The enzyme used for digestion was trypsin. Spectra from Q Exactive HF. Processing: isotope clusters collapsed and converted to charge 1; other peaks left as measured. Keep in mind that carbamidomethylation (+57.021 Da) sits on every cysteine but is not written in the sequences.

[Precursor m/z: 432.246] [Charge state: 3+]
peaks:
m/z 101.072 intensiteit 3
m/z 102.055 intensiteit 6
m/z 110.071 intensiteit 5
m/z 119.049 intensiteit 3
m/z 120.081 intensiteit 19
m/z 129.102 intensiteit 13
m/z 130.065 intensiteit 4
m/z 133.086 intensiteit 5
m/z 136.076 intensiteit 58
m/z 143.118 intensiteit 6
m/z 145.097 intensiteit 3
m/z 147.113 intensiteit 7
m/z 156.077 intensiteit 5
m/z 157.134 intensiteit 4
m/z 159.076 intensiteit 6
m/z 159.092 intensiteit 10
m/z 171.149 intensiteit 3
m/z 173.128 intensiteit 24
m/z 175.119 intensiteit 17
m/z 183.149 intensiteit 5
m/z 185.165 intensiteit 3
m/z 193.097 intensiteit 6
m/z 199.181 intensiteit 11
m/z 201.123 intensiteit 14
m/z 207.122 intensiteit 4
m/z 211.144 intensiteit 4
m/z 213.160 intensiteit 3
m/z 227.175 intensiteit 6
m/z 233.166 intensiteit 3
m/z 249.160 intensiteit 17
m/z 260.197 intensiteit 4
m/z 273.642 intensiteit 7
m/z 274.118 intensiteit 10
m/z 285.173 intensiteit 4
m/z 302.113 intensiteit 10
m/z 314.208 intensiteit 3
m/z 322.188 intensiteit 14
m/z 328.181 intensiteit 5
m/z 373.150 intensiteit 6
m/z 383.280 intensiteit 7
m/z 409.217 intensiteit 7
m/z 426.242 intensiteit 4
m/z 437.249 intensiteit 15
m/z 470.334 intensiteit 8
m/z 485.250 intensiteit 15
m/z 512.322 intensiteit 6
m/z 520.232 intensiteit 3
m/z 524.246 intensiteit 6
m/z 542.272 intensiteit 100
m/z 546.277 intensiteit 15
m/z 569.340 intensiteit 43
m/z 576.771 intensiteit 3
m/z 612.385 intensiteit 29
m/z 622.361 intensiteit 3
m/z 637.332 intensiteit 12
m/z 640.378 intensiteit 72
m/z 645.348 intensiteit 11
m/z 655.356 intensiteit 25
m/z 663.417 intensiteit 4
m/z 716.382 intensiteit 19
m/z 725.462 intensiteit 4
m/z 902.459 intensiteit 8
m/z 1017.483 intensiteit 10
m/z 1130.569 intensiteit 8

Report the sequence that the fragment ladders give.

From precursor m/z 432.246 and charge 3+, the neutral mass comes to 1293.716 Da.

We read the y series from the C-terminus, starting from water plus a proton (19.018):
y1 175.119: +156.101 = R
y2 322.188: +147.069 = F
y3 485.250: +163.062 = Y
y4 542.272: +57.022 = G
y5 655.356: +113.084 = L/I
Between the last y ion and the whole peptide (MH+): 639.37 = a gap, not read here

b ions: N-terminus first, starting mass one proton (1.007):
b ion 383.280: +382.273 = a gap, not read here
b ion 512.322: +129.042 = E
b ion 569.340: +57.018 = G
b ion 640.378: +71.038 = A

What the steps support is {382.273}EGALGYFR; they leave the rest open. I and L are not distinguished.

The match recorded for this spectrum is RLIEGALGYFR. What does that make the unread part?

The gap of 382.273 is RLI, calculated 382.269.
Whole peptide: calculated 1293.719 Da, measured 1293.716.

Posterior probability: 99%
Peak labels: 542.272: y4 | 640.378: b6 | 136.076: Y immonium | 569.340: b5 | 612.385: a6 | 655.356: y5 | 120.081: F immonium | 175.119: y1 | 485.250: y3 | 322.188: y2 | 199.181: int(LI-CO) | 383.280: b3 | 227.175: int(LI) | 512.322: b4 | 102.055: E immonium | 328.181: y5 2+ | 285.173: b5 2+ | 426.242: precursor-H2O 3+ | 622.361: b6-H2O